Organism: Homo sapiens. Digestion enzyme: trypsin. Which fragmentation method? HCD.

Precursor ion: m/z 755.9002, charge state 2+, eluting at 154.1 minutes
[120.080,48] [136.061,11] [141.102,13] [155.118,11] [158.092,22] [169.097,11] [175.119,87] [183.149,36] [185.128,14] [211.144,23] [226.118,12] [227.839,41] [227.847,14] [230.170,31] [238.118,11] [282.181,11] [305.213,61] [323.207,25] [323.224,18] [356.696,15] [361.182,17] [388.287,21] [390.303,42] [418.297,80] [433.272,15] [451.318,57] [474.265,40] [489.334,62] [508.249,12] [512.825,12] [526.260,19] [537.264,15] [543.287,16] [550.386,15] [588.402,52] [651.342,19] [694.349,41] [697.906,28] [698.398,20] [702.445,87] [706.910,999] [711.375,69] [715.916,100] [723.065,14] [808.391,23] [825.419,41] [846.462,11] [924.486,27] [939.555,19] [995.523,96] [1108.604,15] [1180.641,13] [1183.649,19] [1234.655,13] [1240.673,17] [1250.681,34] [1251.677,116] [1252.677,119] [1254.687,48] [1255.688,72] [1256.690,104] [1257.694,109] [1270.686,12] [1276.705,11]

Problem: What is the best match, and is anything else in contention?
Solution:
1. (tmtpro)-IAVNPAS(ph)LGER (0.99)

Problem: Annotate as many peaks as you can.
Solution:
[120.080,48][unassigned] [136.061,11][unassigned] [141.102,13][PA-CO internal] [155.118,11][unassigned] [158.092,22][y_1-NH3] [169.097,11][PA internal] [175.119,87][y_1] [183.149,36][unassigned] [185.128,14][unassigned] [211.144,23][unassigned] [226.118,12][unassigned] [227.839,41][unassigned] [227.847,14][unassigned] [230.170,31][unassigned] [238.118,11][unassigned] [282.181,11][unassigned] [305.213,61][tag ion] [323.207,25][unassigned] [323.224,18][unassigned] [356.696,15][unassigned] [361.182,17][y_3] [388.287,21][unassigned] [390.303,42][a_1] [418.297,80][b_1] [433.272,15][unassigned] [451.318,57][unassigned] [474.265,40][y_4] [489.334,62][b_2] [508.249,12][unassigned] [512.825,12][unassigned] [526.260,19][unassigned] [537.264,15][unassigned] [543.287,16][y_5-H3PO4] [550.386,15][unassigned] [588.402,52][b_3] [651.342,19][unassigned] [694.349,41][unassigned] [697.906,28][unassigned] [698.398,20][unassigned] [702.445,87][b_4] [706.910,999][parent-H3PO4 2+] [711.375,69][y_7-H3PO4] [715.916,100][unassigned] [723.065,14][unassigned] [808.391,23][unassigned] [825.419,41][y_8-H3PO4] [846.462,11][unassigned] [924.486,27][y_9-H3PO4] [939.555,19][b_7-H3PO4] [995.523,96][y_10-H3PO4] [1108.604,15][unassigned] [1180.641,13][unassigned] [1183.649,19][unassigned] [1234.655,13][unassigned] [1240.673,17][unassigned] [1250.681,34][unassigned] [1251.677,116][unassigned] [1252.677,119][unassigned] [1254.687,48][unassigned] [1255.688,72][unassigned] [1256.690,104][unassigned] [1257.694,109][unassigned] [1270.686,12][unassigned] [1276.705,11][unassigned]

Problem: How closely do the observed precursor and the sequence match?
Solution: The error is -1.2 ppm, given a calculated m/z of 755.9011.

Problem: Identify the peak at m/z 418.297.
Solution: The signal at m/z 418.297 corresponds to b_1, namely the first residue (I), charge 1+.

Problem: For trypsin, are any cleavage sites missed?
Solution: No, none.